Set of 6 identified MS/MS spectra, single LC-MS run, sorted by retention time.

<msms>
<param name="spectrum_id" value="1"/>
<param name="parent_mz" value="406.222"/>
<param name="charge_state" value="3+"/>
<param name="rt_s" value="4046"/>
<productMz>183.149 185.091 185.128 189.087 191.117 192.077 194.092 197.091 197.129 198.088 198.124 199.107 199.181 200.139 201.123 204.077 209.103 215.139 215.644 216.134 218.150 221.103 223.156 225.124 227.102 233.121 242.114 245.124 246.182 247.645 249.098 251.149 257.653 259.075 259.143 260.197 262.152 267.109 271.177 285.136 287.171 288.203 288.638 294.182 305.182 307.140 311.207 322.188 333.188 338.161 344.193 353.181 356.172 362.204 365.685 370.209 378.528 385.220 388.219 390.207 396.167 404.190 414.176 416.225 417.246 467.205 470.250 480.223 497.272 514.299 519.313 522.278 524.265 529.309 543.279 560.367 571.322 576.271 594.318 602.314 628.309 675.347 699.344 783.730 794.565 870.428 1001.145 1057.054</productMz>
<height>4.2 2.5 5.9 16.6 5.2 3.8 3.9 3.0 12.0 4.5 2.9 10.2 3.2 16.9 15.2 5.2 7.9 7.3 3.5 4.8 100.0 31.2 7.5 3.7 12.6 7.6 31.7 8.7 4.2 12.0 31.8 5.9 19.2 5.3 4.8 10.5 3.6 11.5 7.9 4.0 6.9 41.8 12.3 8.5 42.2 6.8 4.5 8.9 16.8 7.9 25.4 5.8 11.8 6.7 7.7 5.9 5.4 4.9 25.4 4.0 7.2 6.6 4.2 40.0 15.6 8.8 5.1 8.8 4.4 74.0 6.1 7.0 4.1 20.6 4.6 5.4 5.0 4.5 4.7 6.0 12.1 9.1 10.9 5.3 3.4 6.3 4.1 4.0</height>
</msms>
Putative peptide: SKLSDATPELR (very high, 98%)
Modifications: none
Molecular formula: C51H89N15O19
Source protein: Methionine--tRNA ligase (metG, P59077)
Observed mass: 1215.644 Da
Peak identities: 198.12 b2-18, 199.11 b2-17, 216.13 b2, 257.65 y4^2+, 271.18 y2-17, 288.20 y2, 311.21 b3-18, 417.25 y3, 497.27 y4-17, 514.30 y4, 602.31 b6, 870.43 y8-18

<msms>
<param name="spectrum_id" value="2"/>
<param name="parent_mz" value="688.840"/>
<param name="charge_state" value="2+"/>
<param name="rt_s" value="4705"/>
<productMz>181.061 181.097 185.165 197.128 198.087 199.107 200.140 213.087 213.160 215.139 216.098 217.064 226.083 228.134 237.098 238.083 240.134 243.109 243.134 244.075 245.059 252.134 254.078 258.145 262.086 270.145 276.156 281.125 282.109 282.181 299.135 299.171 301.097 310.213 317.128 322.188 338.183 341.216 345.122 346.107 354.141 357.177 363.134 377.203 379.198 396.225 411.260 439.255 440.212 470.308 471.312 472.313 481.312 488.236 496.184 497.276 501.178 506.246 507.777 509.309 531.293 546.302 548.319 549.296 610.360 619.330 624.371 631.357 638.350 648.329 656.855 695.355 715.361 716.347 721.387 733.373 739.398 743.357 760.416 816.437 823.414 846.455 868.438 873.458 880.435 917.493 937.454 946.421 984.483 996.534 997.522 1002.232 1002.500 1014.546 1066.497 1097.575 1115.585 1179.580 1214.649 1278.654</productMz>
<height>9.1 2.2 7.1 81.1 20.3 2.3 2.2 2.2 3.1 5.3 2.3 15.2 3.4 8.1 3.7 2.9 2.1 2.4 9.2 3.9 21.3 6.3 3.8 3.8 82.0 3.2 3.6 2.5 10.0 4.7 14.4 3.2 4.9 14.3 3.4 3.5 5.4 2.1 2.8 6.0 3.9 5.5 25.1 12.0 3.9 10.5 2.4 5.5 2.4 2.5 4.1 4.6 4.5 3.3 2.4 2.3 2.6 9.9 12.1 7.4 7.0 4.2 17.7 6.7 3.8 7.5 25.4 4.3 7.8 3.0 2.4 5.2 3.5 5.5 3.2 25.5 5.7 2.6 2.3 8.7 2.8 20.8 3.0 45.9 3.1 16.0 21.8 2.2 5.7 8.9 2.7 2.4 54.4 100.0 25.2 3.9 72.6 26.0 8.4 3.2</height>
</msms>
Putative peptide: M[+15.9949]NTPAINLETEK (very high, 99%)
Modifications: oxidation on M1
Molecular formula: C57H97N15O22S
Source protein: Acetylornithine aminotransferase (argD, P59316)
Observed mass: 1375.665 Da
Peak identities: 181.10 int TP-18, 198.09 b2-64, 199.11 int TP, 200.14 int IN-28, 215.14 int LE-28, 216.10 int NT, 228.13 int IN, 243.13 int LE, 244.08 b2-18, 245.06 b2-17, 252.13 int TPA-18, 258.15 y2-18, 262.09 b2, 270.15 int TPA, 276.16 y2, 282.18 int PAI, 299.14 b3-64, 299.17 int AIN, 341.22 int INL, 345.12 b3-18, 346.11 b3-17, 357.18 int NLE, 363.13 b3, 377.20 y3, 396.23 int PAIN, 488.24 y4-18, 506.25 y4, 507.78 y9^2+, 509.31 int PAINL, 549.30 y10-18^2+, 619.33 y5, 638.35 int PAINLE, 715.36 y6-18, 716.35 y6-17, 733.37 y6, 846.46 y7, 917.49 y8, 996.53 y9-18, 997.52 y9-17, 1014.55 y9, 1097.58 y10-18, 1115.59 y10

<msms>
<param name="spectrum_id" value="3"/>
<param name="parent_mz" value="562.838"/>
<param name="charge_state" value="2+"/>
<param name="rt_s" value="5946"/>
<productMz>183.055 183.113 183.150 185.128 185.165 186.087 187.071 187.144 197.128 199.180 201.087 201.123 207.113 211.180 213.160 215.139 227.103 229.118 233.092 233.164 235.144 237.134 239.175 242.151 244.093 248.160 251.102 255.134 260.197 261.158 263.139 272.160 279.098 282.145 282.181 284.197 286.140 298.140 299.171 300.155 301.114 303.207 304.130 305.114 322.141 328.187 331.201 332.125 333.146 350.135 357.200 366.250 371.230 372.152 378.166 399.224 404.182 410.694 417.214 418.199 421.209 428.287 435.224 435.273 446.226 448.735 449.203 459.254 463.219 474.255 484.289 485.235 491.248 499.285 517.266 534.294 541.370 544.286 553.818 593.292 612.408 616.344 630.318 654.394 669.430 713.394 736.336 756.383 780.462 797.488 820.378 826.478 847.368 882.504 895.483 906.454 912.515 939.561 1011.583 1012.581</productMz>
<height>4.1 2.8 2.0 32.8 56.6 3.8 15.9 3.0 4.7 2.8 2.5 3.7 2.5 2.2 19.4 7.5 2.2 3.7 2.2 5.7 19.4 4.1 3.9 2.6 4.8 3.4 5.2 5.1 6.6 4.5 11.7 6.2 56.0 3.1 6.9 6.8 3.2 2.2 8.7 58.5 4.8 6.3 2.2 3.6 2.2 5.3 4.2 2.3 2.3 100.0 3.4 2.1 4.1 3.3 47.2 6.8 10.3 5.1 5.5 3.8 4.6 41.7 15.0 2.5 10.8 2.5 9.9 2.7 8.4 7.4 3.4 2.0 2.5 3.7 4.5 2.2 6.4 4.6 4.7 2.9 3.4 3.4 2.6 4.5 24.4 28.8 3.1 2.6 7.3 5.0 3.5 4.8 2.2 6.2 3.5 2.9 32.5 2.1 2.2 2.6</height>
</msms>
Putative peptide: LVDQGALPALK (very high, 99%)
Modifications: none
Molecular formula: C51H89N13O15
Source protein: DNA helicase, putative (CT1622, Q8KC08)
Observed mass: 1123.661 Da
Peak identities: 185.17 a2, 213.16 b2, 242.15 int GAL, 260.20 y2, 282.18 int ALP, 301.11 int DQG, 328.19 b3, 372.15 int DQGA, 428.29 y4, 541.37 y5, 612.41 y6, 669.43 y7, 780.46 y8-17, 797.49 y8, 895.48 y9-17, 912.52 y9, 1011.58 y10, 1012.58 y10 isotope

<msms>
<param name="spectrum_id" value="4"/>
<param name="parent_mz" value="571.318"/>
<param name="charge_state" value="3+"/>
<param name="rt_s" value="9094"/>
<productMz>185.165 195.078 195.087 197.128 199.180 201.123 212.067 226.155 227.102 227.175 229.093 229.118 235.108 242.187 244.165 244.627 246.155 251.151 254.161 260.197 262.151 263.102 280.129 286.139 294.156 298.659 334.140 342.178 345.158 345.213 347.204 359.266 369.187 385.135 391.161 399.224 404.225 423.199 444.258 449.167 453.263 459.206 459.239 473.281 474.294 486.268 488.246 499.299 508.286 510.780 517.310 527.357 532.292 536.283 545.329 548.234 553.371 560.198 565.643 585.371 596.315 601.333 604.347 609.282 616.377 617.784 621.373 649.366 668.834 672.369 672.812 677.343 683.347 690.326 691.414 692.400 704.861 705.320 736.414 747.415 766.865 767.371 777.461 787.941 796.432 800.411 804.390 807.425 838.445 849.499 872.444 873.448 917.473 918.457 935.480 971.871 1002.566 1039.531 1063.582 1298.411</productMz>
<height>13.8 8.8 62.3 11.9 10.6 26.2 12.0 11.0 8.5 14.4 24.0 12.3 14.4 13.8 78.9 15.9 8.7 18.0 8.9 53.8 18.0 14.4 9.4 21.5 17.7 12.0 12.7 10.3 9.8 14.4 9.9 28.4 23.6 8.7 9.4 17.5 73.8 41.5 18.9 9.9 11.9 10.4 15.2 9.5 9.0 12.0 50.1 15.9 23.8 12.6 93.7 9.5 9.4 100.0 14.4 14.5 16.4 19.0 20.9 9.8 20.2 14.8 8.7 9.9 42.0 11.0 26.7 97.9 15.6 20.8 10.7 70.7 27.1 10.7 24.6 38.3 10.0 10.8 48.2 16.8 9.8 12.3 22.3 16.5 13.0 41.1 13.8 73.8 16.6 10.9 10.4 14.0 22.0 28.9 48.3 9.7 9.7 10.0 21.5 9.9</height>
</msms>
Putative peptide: HGVELLKQDFADVLK (very high, 99%)
Modifications: none
Molecular formula: C78H126N20O23
Source protein: Methylthioribose-1-phosphate isomerase (mtnA, Q8KBH1)
Observed mass: 1710.932 Da
Peak identities: 195.09 b2, 242.19 y2-18, 260.20 y2, 286.14 int GVE, 294.16 b3, 334.14 int DFA, 359.27 y3, 391.16 int QDF, 399.22 int GVEL, 423.20 b4, 444.26 b8-18^2+, 449.17 int DFAD, 453.26 b8^2+, 459.24 y8-18^2+, 474.29 y4, 508.29 a5, 510.78 b9^2+, 532.29 y9^2+, 536.28 b5, 545.33 y5, 565.64 parent-17^3+, 621.37 a6, 649.37 b6, 668.83 b12-17^2+, 677.34 b12^2+, 692.40 y6, 777.46 b7, 787.94 y14^2+, 807.43 y7, 917.47 y8-18, 918.46 y8-17, 935.48 y8, 1063.58 y9

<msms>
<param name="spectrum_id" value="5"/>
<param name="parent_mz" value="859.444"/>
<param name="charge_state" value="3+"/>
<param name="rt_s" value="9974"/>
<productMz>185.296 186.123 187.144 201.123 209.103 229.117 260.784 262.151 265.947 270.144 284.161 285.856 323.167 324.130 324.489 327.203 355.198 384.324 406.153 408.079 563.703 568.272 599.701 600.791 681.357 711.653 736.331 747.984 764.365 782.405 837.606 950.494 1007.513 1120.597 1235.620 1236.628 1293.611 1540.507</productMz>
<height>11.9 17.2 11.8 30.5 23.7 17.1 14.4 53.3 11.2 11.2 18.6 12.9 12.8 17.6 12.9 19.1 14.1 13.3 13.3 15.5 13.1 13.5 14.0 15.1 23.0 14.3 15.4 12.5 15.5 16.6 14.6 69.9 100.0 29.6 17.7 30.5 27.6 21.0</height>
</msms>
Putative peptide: VEPVSAISAGM[+15.9949]IGLDIGPATIETYR (high, 90%)
Modifications: oxidation on M11
Molecular formula: C113H186N28O38S
Source protein: Phosphoglycerate kinase (pgk, Q8KAE1)
Observed mass: 2575.310 Da
Peak identities: 201.12 a2, 229.12 b2, 270.14 int PAT, 284.16 int PVS, 355.20 int PVSA, 568.27 y4, 681.36 y5, 782.41 y6, 950.49 y8, 1007.51 y9, 1120.60 y10, 1235.62 y11

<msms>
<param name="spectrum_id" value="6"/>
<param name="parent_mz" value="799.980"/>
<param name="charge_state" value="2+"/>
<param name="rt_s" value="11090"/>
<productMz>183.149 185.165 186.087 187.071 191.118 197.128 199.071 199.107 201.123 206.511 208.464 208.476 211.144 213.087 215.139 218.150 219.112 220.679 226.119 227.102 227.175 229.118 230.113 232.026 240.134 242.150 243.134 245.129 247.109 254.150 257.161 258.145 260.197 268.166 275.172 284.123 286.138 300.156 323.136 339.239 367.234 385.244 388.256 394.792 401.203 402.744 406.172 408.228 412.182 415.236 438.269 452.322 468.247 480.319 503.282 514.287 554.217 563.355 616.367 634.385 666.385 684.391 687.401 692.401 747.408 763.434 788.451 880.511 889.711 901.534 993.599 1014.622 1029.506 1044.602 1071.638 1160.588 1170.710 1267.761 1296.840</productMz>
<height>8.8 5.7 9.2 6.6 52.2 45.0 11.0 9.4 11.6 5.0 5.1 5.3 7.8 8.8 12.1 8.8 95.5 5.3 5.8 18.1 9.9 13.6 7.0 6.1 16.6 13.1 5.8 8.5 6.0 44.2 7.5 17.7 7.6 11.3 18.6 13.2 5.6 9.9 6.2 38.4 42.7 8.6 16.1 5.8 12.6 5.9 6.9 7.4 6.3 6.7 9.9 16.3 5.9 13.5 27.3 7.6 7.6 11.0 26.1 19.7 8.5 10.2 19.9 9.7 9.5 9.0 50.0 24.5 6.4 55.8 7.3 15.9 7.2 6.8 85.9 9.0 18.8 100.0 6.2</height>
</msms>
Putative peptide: FAIPVGLLTALDLQK (very high, 99%)
Modifications: none
Molecular formula: C76H127N17O20
Source protein: AmmeMemoRadiSam system protein B (CT1369, Q8KCP4)
Observed mass: 1597.945 Da
Peak identities: 183.15 int IP-28, 191.12 a2, 197.13 int PV, 201.12 int LD-28, 211.14 int IP, 215.14 int LT, 219.11 b2, 227.18 int LL, 229.12 int LD, 242.15 int LQ, 254.15 int PVG, 257.16 y2-18, 258.15 y2-17, 275.17 y2, 300.16 int ALD, 367.23 int IPVG, 385.24 int GLLT, 388.26 y3, 401.20 int TALD, 480.32 int PVGLL, 503.28 y4, 616.37 y5, 634.39 y12^2+, 687.40 y6, 788.45 y7, 901.53 y8, 1014.62 y9, 1071.64 y10, 1170.71 y11, 1267.76 y12

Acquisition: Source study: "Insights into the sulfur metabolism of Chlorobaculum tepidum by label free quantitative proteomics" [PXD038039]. The sample was obtained from Chlorobaculum tepidum TLS. Experimental condition: material: whole cell lysate; time: 20 hours post incubation. enzyme=trypsin. These are HCD spectra.